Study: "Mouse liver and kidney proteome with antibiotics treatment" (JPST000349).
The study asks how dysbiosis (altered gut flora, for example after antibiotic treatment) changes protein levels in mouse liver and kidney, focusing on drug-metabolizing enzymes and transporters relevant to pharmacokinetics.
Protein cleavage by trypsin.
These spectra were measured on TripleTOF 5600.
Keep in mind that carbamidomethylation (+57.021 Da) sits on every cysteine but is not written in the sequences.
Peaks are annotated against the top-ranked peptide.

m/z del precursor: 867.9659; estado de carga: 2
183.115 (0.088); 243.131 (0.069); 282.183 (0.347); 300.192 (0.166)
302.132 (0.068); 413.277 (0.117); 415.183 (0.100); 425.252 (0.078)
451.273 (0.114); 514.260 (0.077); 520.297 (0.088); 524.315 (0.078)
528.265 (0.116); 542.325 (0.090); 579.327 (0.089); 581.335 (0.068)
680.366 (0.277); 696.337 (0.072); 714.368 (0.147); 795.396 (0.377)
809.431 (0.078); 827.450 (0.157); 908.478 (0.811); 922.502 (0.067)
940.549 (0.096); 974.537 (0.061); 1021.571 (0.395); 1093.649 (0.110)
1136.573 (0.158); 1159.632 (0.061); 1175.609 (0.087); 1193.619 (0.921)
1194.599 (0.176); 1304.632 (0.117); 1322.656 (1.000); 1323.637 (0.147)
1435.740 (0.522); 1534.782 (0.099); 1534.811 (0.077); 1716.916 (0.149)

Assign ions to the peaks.
183.115 [b2-H2O], 282.183 [b3-H2O], 300.192 [b3], 413.277 [b4], 415.183 [internal LEGD], 451.273 [y3], 524.315 [b5-H2O], 542.325 [b5], 579.327 [y4], 581.335 [b6-H2O], 680.366 [y5], 714.368 [b7], 795.396 [y6], 809.431 [b8-H2O], 827.450 [b8], 908.478 [y7], 940.549 [b9], 1021.571 [y8], 1175.609 [y10-H2O], 1193.619 [y10], 1304.632 [y11-H2O], 1322.656 [y11], 1435.740 [y12], 1534.811 [y13]

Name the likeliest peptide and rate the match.
1. VTVLEGDILDTQYLR (99%)

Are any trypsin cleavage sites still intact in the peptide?
There are none.